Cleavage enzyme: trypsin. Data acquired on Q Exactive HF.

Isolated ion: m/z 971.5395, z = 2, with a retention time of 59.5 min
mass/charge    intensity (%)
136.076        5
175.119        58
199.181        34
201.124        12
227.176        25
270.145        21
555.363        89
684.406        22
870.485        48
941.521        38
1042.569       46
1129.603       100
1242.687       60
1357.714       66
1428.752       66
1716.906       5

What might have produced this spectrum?
LLSSLADLSTAWQ[Deamidated]PAVLR
Posterior probability: 99%

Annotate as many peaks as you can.
175.119  y1
199.181  a2
201.124  internal LS
227.176  b2
555.363  y5
684.406  y6
870.485  y7
941.521  y8
1042.569  y9
1129.603  y10
1242.687  y11
1357.714  y12
1428.752  y13

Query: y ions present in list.
y1, y5, y6, y7, y8, y9, y10, y11, y12 and y13.